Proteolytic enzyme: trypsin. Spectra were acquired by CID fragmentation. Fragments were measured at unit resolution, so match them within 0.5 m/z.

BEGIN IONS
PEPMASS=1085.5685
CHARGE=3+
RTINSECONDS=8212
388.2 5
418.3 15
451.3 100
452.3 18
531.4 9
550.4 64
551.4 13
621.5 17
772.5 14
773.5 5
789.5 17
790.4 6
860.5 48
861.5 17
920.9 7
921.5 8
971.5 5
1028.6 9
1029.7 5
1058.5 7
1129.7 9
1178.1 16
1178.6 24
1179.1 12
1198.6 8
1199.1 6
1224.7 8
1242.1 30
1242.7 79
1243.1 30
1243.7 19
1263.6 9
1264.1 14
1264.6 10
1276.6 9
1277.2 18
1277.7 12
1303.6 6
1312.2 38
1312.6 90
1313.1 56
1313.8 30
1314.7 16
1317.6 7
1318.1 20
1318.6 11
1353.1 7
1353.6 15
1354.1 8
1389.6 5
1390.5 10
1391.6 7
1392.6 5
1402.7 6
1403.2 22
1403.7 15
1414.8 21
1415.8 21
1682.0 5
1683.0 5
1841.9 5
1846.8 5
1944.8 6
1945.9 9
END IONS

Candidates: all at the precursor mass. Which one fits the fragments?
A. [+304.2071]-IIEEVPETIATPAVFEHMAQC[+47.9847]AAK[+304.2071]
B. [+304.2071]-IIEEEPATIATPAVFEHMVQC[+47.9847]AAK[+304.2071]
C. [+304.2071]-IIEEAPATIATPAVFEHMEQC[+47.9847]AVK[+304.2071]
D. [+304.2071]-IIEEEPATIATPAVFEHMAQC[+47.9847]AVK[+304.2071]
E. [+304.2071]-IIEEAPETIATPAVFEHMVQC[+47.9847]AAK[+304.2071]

C

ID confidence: 0.90
Annotation: 451.3 y1 | 550.4 y2 | 860.5 b5 | 1242.1 b20++ | 1403.2 b23++ | 1414.8 b11 | 1415.8 b11 iso1 | 1318.1 b21++ | 452.3 y1 iso1 | 789.5 b4 | 621.5 y3 | 861.5 b5 iso1 | 1178.1 b19++ | 418.3 b1 | 772.5 y4 | 551.4 y2 iso1 | 1028.6 b7 | 531.4 b2 | 1129.7 b8 | 1198.6 y19++ | 1224.7 b9-H2O or y20-H2O++ | 920.9 y13++ | 1353.1 b22++ | 790.4 b4 iso1 | 1683.0 b14 iso1 | 1682.0 b14 | 971.5 y14++ | 773.5 y4 iso1